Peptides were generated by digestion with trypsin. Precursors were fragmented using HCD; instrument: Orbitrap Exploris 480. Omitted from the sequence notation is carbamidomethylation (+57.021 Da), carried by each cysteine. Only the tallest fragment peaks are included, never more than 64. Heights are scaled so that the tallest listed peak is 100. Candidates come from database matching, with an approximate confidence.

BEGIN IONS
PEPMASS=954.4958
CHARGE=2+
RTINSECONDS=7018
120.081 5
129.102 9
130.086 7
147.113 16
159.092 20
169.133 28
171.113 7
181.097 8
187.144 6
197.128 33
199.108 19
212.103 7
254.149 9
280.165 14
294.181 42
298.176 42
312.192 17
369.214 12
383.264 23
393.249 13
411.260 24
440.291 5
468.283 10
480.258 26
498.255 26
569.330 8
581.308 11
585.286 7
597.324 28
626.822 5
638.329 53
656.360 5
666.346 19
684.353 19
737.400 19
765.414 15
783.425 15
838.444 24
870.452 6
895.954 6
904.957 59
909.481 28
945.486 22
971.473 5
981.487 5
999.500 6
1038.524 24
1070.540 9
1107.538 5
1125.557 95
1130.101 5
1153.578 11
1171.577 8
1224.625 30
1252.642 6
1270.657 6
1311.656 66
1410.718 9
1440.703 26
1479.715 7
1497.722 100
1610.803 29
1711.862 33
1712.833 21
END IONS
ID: VPTLGESVSEATVGTWFK (prob. 99%)
Modifications: none; Error: +4.9 ppm; Explained intensity: 95%; Measured neutral mass: 1906.977 Da; Order taken from the database: none
Matched peaks:
ion	m/z
y1	147.113
y2	294.181
y3	480.258
y4	581.308
y5	638.329
y6	737.400
y7	838.444
y8	909.481
y9	1038.524
y10	1125.557
y11	1224.625
y12	1311.656
y13	1440.703
y14	1497.722
y15	1610.803
y16	1711.862
y17++	904.957
b2	197.128
b3	298.176
b4	411.260
b5	468.283
b6	597.324
b7	684.353
b8	783.425
b9	870.452
b10	999.500
b11	1070.540
b12	1171.577
b13	1270.657
y1-H2O	129.102
y1-NH3	130.086
y10-H2O	1107.538
y14-H2O	1479.715
y17-H2O++	895.954
b3-H2O	280.165
b4-H2O	393.249
b7-H2O	666.346
b8-H2O	765.414
b10-H2O	981.487
b12-H2O	1153.578
b13-H2O	1252.642
b15-H2O	1410.718
a2	169.133
a4	383.264
a6	569.330
a7	656.360
p-H2O++	945.486
internal LG	171.113
internal PT-H2O	181.097
internal PT	199.108
internal PTL	312.192
internal PTLG	369.214
internal PTLGE	498.255
internal PTLGES	585.286
imm(F)	120.081
imm(W)	159.092